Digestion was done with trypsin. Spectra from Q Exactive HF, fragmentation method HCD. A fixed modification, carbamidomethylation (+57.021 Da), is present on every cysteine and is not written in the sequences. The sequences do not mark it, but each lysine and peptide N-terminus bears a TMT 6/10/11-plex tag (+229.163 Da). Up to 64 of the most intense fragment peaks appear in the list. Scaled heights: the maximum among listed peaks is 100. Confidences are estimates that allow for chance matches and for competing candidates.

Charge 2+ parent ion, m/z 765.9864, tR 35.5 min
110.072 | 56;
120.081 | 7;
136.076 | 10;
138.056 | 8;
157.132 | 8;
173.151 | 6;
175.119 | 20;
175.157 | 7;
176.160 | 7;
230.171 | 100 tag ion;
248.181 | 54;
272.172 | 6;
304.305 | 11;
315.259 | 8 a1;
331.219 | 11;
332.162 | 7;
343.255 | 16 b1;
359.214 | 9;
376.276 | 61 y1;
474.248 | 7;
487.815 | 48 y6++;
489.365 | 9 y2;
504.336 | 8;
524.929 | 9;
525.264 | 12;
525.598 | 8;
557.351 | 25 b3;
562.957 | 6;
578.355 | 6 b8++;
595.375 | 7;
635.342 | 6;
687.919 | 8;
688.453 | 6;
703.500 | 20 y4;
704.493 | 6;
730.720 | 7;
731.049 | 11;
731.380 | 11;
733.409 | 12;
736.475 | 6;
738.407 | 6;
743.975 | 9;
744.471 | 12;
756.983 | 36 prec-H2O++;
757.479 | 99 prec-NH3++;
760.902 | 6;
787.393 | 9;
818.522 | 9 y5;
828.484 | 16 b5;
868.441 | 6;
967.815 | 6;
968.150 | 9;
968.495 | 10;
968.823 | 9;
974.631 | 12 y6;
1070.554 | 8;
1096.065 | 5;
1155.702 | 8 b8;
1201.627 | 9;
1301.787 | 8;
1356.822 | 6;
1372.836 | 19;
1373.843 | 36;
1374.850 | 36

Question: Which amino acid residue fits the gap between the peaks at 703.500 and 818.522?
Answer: Difference 115.022, in line with aspartate (D) (residue mass 115.027).

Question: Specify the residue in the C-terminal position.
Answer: Residue: lysine (K).

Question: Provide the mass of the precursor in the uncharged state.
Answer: 1529.958 Da, which is the difference m/z − 1.00728 multiplied by 2.

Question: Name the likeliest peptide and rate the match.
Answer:
  LVDRDTLLK, probability 95%

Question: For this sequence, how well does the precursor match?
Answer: Since the calculated m/z is 765.9846, the error works out to +2.3 ppm.

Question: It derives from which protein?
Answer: Cysteine--tRNA ligase, cytoplasmic (Cars1, A6HYC6), residues 724 to 732 (other genes whose proteins hold it: 1).